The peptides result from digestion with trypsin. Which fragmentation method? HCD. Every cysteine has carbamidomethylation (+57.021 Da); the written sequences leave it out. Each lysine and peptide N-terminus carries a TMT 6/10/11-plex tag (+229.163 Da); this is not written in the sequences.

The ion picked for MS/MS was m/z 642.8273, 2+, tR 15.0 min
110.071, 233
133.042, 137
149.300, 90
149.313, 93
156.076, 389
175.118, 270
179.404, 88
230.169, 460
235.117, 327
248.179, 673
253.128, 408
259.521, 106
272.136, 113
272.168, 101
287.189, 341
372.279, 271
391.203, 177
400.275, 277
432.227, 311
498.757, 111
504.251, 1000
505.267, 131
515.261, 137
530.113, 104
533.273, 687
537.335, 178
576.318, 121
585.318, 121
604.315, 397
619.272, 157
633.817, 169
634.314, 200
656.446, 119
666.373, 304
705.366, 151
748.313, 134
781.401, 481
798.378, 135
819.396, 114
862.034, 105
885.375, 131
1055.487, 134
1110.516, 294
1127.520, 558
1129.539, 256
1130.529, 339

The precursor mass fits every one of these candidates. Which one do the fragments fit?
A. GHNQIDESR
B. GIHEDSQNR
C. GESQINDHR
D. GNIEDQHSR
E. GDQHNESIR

Answer B: GIHEDSQNR. Matching the b and y ions to the spectrum gives 3 for A, 12 for B, 3 for C, 3 for D and 3 for E.

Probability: 99%
Assigned peaks:
- 110.071: imm. H
- 175.118: y(1)+
- 230.169: whole tag
- 272.136: y(2)-NH3+
- 287.189: b(1)+
- 372.279: a(2)+
- 391.203: b(5)++
- 400.275: b(2)+
- 504.251: y(4)+
- 537.335: b(3)+
- 619.272: y(5)+
- 633.817: p-H2O++
- 634.314: p-NH3++
- 666.373: b(4)+
- 748.313: y(6)+
- 781.401: b(5)+
- 885.375: y(7)+
- 1110.516: b(8)+